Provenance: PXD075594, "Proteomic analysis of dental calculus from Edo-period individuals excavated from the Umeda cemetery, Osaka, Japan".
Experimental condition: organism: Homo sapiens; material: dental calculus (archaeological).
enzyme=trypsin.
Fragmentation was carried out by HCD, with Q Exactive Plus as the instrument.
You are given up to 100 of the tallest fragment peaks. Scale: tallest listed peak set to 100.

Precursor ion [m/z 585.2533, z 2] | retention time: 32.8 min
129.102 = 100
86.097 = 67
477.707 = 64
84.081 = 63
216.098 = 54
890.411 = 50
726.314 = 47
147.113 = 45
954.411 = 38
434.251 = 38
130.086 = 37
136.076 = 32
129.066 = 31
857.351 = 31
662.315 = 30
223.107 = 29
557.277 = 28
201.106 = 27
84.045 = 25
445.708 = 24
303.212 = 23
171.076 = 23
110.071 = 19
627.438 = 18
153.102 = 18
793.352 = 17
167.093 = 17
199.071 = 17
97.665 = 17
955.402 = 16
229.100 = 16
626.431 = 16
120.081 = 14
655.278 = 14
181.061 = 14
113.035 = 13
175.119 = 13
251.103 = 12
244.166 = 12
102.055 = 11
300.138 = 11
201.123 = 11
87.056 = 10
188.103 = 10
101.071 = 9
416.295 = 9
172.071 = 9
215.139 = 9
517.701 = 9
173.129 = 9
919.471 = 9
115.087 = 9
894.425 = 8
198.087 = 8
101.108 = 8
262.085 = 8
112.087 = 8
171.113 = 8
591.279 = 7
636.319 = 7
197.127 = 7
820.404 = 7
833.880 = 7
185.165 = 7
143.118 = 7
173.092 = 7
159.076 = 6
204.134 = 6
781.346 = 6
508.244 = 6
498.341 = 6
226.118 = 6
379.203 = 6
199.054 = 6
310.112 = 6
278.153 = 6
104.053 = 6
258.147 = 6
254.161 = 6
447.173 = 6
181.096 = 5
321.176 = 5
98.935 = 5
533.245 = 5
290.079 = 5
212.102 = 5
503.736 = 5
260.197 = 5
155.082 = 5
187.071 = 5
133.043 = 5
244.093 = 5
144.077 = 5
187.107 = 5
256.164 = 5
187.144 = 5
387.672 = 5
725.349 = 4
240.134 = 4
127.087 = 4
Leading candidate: TNPMAM(ox)ETMK
ID confidence: 99%
Mods: oxidation on M6; Molecular formula: C46H80N12O17S3; Theoretical neutral mass: 1168.4927 Da; Precursor error: -0.5 ppm; Share of listed intensity explained: 48%; Measured neutral mass: 1168.492 Da
Assigned peaks: 147.113 y1, 278.153 y2, 379.203 y3, 508.244 y4, 655.278 y5, 726.314 y6, 857.351 y7, 954.411 y8, 477.707 y8++, 216.098 b2, 129.102 y1-H2O, 130.086 y1-NH3, 591.279 y5-CH4SO, 662.315 y6-CH4SO, 793.352 y7-CH4SO, 890.411 y8-CH4SO, 445.708 y8-CH4SO++, 198.087 b2-H2O, 199.071 b2-NH3, 188.103 a2, 300.138 PMA internal, 447.173 PMAM(ox) internal, 84.045 E-H2O immonium, 84.081 K-NH3 immonium, 87.056 N immonium, 101.108 K immonium, 102.055 E immonium, 104.053 M immonium